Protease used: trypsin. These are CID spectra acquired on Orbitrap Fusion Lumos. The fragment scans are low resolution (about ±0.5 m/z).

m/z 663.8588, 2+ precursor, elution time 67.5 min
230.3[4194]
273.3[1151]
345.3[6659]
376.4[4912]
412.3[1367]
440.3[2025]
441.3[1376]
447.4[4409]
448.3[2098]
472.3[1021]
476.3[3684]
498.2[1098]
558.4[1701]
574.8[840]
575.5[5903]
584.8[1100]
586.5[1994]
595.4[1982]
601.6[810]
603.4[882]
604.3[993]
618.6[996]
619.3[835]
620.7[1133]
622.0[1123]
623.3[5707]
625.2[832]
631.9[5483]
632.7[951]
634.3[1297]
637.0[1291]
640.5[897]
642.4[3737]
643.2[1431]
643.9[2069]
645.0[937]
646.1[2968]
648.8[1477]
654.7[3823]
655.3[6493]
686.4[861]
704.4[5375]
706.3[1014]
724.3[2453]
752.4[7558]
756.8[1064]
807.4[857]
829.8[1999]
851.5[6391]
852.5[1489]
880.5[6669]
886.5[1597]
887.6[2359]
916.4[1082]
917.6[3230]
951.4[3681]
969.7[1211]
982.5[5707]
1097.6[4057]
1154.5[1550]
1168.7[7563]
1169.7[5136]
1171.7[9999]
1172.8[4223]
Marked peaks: 376.4 y1 +K(+229.16), 447.4 y2 +A, 575.5 y3 +Q, 704.4 y4 +E, 851.5 y5 +F, 982.5 y6 +M, 345.3 b1 +(+229.16)-D, 476.3 b2 +M, 623.3 b3 +F, 752.4 b4 +E, 880.5 b5 +Q, 951.4 b6 +A, 558.4 y3-17, 686.4 y4-18, 595.4 a3, 654.7 precursor-18^2, 852.5 y5 13C
Best hit: (+229.16)-DMFEQAK(+229.16), 99%
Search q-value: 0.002; Precursor neutral mass: 1325.703 Da; Residues the ladder does not order: none